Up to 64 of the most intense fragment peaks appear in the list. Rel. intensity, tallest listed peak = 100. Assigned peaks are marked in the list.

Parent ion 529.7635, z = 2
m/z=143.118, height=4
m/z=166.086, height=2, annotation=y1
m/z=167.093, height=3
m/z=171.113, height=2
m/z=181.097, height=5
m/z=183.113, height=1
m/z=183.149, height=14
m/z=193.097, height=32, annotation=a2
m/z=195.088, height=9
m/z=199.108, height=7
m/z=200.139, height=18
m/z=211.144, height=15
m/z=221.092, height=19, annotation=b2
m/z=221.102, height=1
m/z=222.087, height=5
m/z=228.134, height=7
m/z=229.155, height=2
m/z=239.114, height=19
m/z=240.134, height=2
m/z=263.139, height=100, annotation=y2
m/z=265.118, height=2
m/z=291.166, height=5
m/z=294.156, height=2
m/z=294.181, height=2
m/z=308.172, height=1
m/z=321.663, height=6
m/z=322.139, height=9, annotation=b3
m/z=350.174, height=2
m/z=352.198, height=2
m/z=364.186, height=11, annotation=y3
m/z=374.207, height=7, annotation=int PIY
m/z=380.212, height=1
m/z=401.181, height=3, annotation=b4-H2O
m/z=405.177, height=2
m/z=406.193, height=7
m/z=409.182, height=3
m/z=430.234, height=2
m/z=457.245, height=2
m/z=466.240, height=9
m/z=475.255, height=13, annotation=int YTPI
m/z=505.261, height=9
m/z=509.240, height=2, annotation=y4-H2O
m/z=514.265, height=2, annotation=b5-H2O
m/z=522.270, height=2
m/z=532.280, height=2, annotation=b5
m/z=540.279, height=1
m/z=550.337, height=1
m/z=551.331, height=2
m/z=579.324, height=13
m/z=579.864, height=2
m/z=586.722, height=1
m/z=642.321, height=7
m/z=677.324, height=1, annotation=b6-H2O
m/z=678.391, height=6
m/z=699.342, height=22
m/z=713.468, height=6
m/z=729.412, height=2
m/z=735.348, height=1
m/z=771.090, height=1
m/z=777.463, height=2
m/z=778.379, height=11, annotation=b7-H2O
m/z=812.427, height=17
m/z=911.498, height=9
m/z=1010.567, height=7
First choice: GYTPIYTPF
Reliability: 0.99
Other candidates: n/a
Mods: none | Elemental formula: C53H71N9O14 | Theoretical neutral mass: 1057.5120 Da | Matched intensity: 44% | Bonds covered: 6 of 8 | Peptide ends: one end was not made by the enzyme

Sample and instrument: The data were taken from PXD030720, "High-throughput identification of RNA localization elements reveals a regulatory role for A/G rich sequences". The sample was sourced from Mus musculus. The sample: material: RNA pull-down eluate from differentiated neuronal cell lysate; extract: desthiobiotinylated RNA affinity purification. Protease: trypsin. The measurements were made on Q Exactive HF. These are deconvoluted peaks, so an ion of higher charge, the precursor included, can appear at its 1+ m/z.